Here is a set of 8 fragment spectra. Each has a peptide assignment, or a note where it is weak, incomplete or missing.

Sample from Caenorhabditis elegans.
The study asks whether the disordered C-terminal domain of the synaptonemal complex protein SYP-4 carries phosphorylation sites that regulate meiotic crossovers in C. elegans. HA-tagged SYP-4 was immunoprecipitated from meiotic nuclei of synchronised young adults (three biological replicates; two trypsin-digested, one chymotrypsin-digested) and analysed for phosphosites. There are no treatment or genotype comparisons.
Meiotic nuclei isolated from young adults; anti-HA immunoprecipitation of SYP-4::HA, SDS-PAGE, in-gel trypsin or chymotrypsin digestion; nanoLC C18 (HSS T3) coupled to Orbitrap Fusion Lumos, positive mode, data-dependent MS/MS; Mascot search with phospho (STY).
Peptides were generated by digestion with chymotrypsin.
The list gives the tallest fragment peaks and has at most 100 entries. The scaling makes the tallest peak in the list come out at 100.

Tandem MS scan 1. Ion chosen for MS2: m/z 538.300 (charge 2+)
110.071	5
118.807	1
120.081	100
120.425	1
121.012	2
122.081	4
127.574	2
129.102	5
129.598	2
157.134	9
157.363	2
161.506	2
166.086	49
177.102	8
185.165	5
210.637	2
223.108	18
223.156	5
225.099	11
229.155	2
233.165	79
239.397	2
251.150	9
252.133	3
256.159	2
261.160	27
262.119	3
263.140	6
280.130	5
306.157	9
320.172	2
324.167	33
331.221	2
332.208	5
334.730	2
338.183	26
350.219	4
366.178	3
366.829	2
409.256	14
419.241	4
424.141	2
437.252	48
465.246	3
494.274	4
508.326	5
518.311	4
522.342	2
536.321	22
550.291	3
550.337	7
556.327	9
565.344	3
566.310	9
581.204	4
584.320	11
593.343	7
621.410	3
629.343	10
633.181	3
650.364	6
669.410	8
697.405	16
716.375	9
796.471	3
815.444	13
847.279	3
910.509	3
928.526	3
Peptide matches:
* FLVSHLVGGF, 99%
Matched peaks: 166.09 is y1; 223.11 is y2; 280.13 is y3; 629.34 is y6; 716.38 is y7; 815.44 is y8; 928.53 is y9; 261.16 is b2; 584.32 is b5; 697.41 is b6; 796.47 is b7; 910.51 is b9; 262.12 is y3-H2O; 566.31 is b5-H2O; 233.17 is a2; 556.33 is a5; 669.41 is a6; 223.16 is int(HL-CO); 225.10 is int(SH); 251.15 is int(HL); 306.16 is int(VSH-H2O); 320.17 is int(SHL-H2O); 324.17 is int(VSH); 338.18 is int(SHL); 350.22 is int(HLV); 437.25 is int(LVSH); 110.07 is imm H; 120.08 is imm F

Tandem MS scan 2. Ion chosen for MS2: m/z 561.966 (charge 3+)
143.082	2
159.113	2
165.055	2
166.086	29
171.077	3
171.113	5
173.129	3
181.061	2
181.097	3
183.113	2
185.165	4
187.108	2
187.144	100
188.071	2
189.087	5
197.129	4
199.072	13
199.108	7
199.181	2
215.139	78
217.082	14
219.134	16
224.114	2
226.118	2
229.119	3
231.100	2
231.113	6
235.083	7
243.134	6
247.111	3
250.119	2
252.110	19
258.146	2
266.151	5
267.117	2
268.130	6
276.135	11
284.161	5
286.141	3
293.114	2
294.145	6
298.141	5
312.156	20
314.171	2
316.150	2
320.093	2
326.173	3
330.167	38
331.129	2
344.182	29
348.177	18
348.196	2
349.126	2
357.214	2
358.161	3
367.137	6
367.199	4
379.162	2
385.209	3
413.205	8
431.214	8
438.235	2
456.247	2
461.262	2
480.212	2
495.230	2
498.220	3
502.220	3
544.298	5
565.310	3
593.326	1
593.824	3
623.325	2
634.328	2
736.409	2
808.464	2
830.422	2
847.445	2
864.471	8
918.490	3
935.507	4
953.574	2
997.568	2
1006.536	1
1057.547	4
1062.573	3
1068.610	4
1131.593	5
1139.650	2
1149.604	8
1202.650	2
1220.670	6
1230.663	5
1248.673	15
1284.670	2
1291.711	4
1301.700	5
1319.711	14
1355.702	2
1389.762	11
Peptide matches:
* NHDKKLQPTSVAAQF, 99%
Matched peaks: 166.09 is y1; 294.15 is y2; 252.11 is b2; 367.14 is b3; 495.23 is b4; 623.33 is b5; 736.41 is b6; 864.47 is b7; 1062.57 is b9; 1149.60 is b10; 1248.67 is b11; 1319.71 is b12; 276.14 is y2-H2O; 235.08 is b2-NH3; 349.13 is b3-H2O; 847.45 is b7-NH3; 1131.59 is b10-H2O; 1230.66 is b11-H2O; 1301.70 is b12-H2O; 224.11 is a2; 1220.67 is a11; 1291.71 is a12; 258.15 is int(SVA); 268.13 is int(PTS-H2O); 286.14 is int(PTS); 385.21 is int(PTSV); 456.25 is int(PTSVA)

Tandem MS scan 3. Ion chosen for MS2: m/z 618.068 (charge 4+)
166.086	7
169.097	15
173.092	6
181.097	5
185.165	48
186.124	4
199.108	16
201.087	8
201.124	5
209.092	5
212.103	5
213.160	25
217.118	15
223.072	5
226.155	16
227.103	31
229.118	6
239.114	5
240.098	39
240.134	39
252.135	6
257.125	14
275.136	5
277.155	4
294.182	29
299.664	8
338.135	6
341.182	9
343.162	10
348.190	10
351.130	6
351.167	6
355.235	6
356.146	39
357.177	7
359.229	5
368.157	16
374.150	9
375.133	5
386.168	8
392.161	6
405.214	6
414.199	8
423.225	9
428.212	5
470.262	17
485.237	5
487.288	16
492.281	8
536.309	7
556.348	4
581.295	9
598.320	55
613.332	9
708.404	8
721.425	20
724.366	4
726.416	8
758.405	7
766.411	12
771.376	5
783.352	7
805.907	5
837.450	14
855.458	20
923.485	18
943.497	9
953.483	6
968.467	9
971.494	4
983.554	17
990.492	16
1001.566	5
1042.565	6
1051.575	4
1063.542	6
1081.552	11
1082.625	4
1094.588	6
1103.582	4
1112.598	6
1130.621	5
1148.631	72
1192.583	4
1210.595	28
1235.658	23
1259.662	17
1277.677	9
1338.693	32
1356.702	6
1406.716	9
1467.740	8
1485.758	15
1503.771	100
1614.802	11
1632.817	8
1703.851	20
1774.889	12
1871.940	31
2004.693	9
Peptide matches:
* LVEQQPAAEPEEPKSDGKIEKF, 99%
Matched peaks: 166.09 is y1; 294.18 is y2; 423.23 is y3; 536.31 is y4; 721.43 is y6; 923.49 is y8; 1051.58 is y9; 1148.63 is y10; 1277.68 is y11; 1406.72 is y12; 1503.77 is y13; 1632.82 is y14; 1703.85 is y15; 1774.89 is y16; 1871.94 is y17; 213.16 is b2; 470.26 is b4; 598.32 is b5; 766.41 is b7; 837.45 is b8; 1063.54 is b10; 1192.58 is b11; 277.16 is y2-NH3; 405.21 is y3-H2O; 1130.62 is y10-H2O; 1259.66 is y11-H2O; 1485.76 is y13-H2O; 1614.80 is y14-H2O; 581.30 is b5-NH3; 185.17 is a2; 169.10 is int(PA); 173.09 is int(AE-CO); 186.12 is int(GK); 199.11 is int(EP-CO); 201.09 is int(AE); 201.12 is int(VE-CO); 209.09 is int(EP-H2O); 226.16 is int(PK); 227.10 is int(EP); 229.12 is int(VE); 240.13 is int(PAA); 257.13 is int(QQ); 338.14 is int(EPE-H2O); 356.15 is int(EPE); 357.18 is int(VEQ); 368.16 is int(EQQ-H2O); 386.17 is int(EQQ); 428.21 is int(PKSD); 485.24 is int(VEQQ); 613.33 is int(PKSDGK)

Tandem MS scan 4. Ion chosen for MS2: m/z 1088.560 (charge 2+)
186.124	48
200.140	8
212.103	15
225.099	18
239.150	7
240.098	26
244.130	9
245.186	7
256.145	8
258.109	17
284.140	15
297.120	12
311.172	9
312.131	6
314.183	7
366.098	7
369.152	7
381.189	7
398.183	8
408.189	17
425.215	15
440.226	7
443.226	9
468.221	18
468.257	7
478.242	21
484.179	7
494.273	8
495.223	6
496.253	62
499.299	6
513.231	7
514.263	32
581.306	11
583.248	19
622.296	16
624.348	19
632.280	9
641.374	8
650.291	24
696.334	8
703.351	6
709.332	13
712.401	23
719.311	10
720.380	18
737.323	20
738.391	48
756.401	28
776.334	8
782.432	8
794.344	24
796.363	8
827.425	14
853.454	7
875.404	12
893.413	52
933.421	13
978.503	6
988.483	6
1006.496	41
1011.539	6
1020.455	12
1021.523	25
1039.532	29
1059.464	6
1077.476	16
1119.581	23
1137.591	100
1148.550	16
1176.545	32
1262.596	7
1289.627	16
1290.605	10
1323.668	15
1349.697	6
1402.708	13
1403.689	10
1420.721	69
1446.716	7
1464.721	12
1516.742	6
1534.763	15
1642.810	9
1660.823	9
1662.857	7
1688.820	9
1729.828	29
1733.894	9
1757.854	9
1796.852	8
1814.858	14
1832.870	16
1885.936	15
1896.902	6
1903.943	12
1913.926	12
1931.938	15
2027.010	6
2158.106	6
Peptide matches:
* EQGKAKNPWPNVDSHSGVLL, 99%
Matched peaks: 245.19 is y2; 712.40 is y7; 827.43 is y8; 1137.59 is y11; 1323.67 is y12; 1420.72 is y13; 1534.76 is y14; 1662.86 is y15; 1733.89 is y16; 258.11 is b2; 443.23 is b4; 514.26 is b5; 756.40 is b7; 853.45 is b8; 1039.53 is b9; 1349.70 is b12; 1464.72 is b13; 1688.82 is b15; 1832.87 is b17; 1931.94 is b18; 1119.58 is y11-H2O; 1402.71 is y13-H2O; 1403.69 is y13-NH3; 1516.74 is y14-H2O; 240.10 is b2-H2O; 297.12 is b3-H2O; 425.22 is b4-H2O; 496.25 is b5-H2O; 624.35 is b6-H2O; 738.39 is b7-H2O; 1021.52 is b9-H2O; 1446.72 is b13-H2O; 1814.86 is b17-H2O; 1913.93 is b18-H2O; 2027.01 is b19-H2O; 1011.54 is a9; 1660.82 is a15; 1903.94 is a18; 186.12 is int(GK); 200.14 is int(KA); 212.10 is int(NP); 225.10 is int(SH); 244.13 is int(SGV); 256.15 is int(PW-CO); 284.14 is int(PW); 311.17 is int(PNV); 312.13 is int(SHS); 314.18 is int(QGK); 369.15 is int(SHSG); 381.19 is int(HSGV); 398.18 is int(NPW); 513.23 is int(PNVDS); 650.29 is int(PNVDSH); 709.33 is int(PWPNVD)

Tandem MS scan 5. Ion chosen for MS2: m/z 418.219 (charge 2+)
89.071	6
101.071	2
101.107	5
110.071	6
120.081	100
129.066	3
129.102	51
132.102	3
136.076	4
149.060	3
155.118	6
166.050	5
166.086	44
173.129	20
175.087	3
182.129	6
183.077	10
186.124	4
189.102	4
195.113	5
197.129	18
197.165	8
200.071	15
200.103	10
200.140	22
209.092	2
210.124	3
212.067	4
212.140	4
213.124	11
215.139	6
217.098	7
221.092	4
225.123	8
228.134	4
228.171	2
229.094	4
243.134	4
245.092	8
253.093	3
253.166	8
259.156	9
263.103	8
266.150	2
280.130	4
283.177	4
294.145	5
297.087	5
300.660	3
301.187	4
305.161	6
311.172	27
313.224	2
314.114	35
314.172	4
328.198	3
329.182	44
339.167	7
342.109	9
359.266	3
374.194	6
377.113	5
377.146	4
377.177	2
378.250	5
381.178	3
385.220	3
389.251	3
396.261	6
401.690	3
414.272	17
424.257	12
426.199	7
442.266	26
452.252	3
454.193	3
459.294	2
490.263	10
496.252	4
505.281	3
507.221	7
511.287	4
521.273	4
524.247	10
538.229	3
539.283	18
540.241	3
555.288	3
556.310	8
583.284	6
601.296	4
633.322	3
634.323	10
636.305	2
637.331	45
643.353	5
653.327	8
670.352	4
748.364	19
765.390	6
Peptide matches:
* KAELNNF, 99%
Matched peaks: 166.09 is y1; 280.13 is y2; 636.31 is y5; 200.14 is b2; 329.18 is b3; 442.27 is b4; 556.31 is b5; 670.35 is b6; 263.10 is y2-NH3; 377.15 is y3-NH3; 182.13 is b2-H2O; 311.17 is b3-H2O; 424.26 is b4-H2O; 213.12 is b4-NH3++; 539.28 is b5-NH3; 653.33 is b6-NH3; 101.11 is a1; 301.19 is a3; 414.27 is a4; 314.17 is int(AEL); 120.08 is imm F

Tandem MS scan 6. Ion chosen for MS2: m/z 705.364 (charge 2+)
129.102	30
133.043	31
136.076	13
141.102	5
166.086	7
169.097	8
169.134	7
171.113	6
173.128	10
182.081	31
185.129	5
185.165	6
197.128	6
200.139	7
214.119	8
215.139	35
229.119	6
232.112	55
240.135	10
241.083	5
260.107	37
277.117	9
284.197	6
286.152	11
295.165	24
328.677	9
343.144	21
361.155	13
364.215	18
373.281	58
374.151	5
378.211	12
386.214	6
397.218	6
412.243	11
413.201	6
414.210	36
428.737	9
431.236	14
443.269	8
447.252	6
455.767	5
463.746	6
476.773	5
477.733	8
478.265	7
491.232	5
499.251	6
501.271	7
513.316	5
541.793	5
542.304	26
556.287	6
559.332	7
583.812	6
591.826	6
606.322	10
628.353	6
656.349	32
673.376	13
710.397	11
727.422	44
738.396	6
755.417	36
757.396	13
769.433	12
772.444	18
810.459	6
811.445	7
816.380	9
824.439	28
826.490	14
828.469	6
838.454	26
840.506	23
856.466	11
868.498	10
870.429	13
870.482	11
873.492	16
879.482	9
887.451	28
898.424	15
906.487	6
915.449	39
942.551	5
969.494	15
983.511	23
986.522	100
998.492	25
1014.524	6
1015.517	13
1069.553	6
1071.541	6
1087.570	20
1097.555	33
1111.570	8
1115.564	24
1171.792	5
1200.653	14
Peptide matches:
* REQKNVC[Carbamidomethyl]VTLY, 99%
Matched peaks: 182.08 is y1; 295.17 is y2; 286.15 is b2; 414.21 is b3; 542.30 is b4; 656.35 is b5; 328.68 is b5++; 755.42 is b6; 378.21 is b6++; 915.45 is b7; 1014.52 is b8; 1115.56 is b9; 738.40 is b6-NH3; 898.42 is b7-NH3; 499.25 is b8-NH3++; 1097.56 is b9-H2O; 386.21 is a3; 628.35 is a5; 727.42 is a6; 887.45 is a7; 986.52 is a8; 1087.57 is a9; 343.14 is int(C[Carbamidomethyl]VT-H2O); 361.16 is int(C[Carbamidomethyl]VT); 374.15 is int(NVC[Carbamidomethyl]); 133.04 is imm C(cam); 136.08 is imm Y

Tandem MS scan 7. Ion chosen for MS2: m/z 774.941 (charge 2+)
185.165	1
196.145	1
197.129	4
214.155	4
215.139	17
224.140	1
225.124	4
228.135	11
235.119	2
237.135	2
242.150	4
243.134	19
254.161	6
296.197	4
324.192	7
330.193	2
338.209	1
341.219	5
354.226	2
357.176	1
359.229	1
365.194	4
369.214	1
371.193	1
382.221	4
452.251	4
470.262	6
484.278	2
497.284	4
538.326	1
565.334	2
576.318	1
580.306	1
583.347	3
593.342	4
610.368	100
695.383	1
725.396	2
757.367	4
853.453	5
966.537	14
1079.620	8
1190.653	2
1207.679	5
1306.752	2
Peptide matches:
* ELVQLIQDPRQPL, 50%
* ELVQIIQDPRQPL, 50%
These differ only by I and L, which have the same mass.
Matched peaks (top candidate): 610.37 is y5; 725.40 is y6; 853.45 is y7; 966.54 is y8; 1079.62 is y9; 1207.68 is y10; 1306.75 is y11; 243.13 is b2; 470.26 is b4; 583.35 is b5; 593.34 is y5-NH3; 1190.65 is y10-NH3; 225.12 is b2-H2O; 324.19 is b3-H2O; 452.25 is b4-H2O; 565.33 is b5-H2O; 215.14 is a2; 214.16 is int(QL-CO); 228.14 is int(VQ); 242.15 is int(QL); 254.16 is int(PR); 341.22 is int(LVQ); 357.18 is int(IQD); 382.22 is int(PRQ)

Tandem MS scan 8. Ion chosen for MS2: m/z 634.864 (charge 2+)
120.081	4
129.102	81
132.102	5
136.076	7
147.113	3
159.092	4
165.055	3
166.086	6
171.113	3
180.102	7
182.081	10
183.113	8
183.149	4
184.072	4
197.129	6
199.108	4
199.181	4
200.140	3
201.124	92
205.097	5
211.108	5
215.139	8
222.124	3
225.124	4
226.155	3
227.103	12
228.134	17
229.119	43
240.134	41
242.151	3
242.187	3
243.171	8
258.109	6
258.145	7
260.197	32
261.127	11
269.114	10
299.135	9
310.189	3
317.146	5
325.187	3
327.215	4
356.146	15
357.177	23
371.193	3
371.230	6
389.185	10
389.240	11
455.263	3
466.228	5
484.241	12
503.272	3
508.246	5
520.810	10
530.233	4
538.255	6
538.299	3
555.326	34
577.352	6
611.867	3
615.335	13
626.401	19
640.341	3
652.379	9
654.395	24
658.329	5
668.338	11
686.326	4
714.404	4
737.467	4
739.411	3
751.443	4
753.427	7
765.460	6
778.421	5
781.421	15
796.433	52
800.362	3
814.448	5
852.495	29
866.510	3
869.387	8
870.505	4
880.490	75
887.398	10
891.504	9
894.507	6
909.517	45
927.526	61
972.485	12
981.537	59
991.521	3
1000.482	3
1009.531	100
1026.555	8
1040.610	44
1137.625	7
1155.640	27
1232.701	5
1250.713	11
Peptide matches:
* DLIGRVPEEKL, 99%
Matched peaks: 132.10 is y1; 260.20 is y2; 389.24 is y3; 615.34 is y5; 714.40 is y6; 870.51 is y7; 927.53 is y8; 1040.61 is y9; 520.81 is y9++; 577.35 is y10++; 229.12 is b2; 555.33 is b5; 654.40 is b6; 751.44 is b7; 880.49 is b8; 1009.53 is b9; 1137.63 is b10; 242.19 is y2-H2O; 243.17 is y2-NH3; 371.23 is y3-H2O; 852.50 is y7-H2O; 909.52 is y8-H2O; 455.26 is y8-H2O++; 211.11 is b2-H2O; 538.30 is b5-NH3; 991.52 is b9-H2O; 201.12 is a2; 626.40 is a6; 981.54 is a9; 171.11 is int(IG); 197.13 is int(VP); 199.11 is int(PE-CO); 227.10 is int(PE); 240.13 is int(EK-H2O); 258.15 is int(EK); 327.22 is int(IGR); 356.15 is int(PEE); 484.24 is int(PEEK)